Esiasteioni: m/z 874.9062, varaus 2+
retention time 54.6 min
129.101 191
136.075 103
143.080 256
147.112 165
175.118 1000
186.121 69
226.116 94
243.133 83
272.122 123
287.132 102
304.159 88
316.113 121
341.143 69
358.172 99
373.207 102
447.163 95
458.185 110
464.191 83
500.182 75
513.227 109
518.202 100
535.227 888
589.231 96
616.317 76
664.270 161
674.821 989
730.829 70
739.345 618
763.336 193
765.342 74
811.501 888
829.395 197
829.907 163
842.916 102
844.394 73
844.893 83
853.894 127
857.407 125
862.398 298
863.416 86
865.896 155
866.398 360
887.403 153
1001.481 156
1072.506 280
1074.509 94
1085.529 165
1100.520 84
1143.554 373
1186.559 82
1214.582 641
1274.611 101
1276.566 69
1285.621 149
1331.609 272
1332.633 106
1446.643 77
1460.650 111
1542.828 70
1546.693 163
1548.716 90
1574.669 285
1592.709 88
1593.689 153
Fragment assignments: y_1 +R = 175.118 | y_2 +E = 304.159 | y_3 +C[Carbamidomethyl] = 464.191 | y_4 +A = 535.227 | y_5 +E = 664.270 | y_6 +V = 763.336 | y_7 +V = 862.398 | y_12(2+) = 674.821 | y_13(2+) +E = 739.345 | b_2 +AA = 143.080 | b_3 +E = 272.122 | b_5 +EG = 458.185 | b_6 +M = 589.231 | b_9 +AAR = 887.403 | b_11 +VV = 1085.529 | b_12 +E = 1214.582 | b_13 +A = 1285.621 | b_15 +C[Carbamidomethyl]E = 1574.669 | y_2-NH3 = 287.132 | y_3-NH3 = 447.163 | y_4-NH3 = 518.202 | y_7-H2O = 844.394 | y_8-NH3 = 1001.481 | y_9-NH3 = 1072.506 | y_10-NH3 = 1143.554 | y_11-NH3 = 1274.611 | y_12-NH3 = 1331.609 | y_13-NH3 = 1460.650 | y_13-NH3(2+) = 730.829 | a_15 = 1546.693 | p-H2O(2+) = 865.896 | p-NH3(2+) = 866.398 | int EEG = 316.113
ID: AAEEGMAARVVEAC[Carbamidomethyl]ER [0.99]
Mods: carbamidomethylation on C14
Elemental formula: C69H117N23O26S2
Calculated mass: 1747.7982 Da
Error: -0.2 ppm
Intensity explained: 69%
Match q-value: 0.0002

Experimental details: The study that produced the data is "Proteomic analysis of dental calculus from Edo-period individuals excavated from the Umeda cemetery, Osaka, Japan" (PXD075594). Recorded for this sample: organism: Homo sapiens; material: dental calculus (archaeological). The proteins underwent trypsin digestion. Acquired on Q Exactive Plus with HCD.